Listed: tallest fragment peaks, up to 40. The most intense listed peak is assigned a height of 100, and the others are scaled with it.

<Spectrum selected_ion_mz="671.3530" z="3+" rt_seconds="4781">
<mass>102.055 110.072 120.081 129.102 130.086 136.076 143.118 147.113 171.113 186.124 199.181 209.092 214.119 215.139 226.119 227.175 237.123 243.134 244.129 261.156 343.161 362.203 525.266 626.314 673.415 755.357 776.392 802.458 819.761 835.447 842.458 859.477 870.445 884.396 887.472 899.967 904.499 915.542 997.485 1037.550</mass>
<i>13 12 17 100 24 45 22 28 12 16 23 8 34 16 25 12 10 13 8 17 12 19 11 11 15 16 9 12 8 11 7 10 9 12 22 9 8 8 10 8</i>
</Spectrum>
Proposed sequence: (+43.01)-GLEAFRGLKLEETYTNK
P(correct): 90%
Calculated mass: 2011.0375 Da
Share of listed intensity explained: 76%
Backbone bonds with an ion: 11 of 16
Protein: Hydroxymethylglutaryl-CoA synthase, mitochondrial (Hmgcs2, P54869)
Peaks accounted for:
- 102.06: imm E
- 120.08: imm F
- 129.10: y1-H2O
- 130.09: y1-NH3
- 136.08: imm Y
- 143.12: internal-GL-CO
- 147.11: y1
- 171.11: internal-GL
- 186.12: a2
- 214.12: b2
- 215.14: internal-LE-CO
- 243.13: internal-LE
- 244.13: y2-NH3
- 261.16: y2
- 343.16: b3
- 362.20: y3
- 525.27: y4
- 626.31: y5
- 755.36: y6
- 835.45: y14^2+
- 859.48: a8
- 870.45: b8-NH3
- 884.40: y7
- 887.47: b8
- 899.97: y15^2+
- 997.49: y8

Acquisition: The sample comes from Mus musculus. Recorded for this sample: fraction: SAX fraction pH 3. Proteolytic enzyme: trypsin. Fragmented using HCD.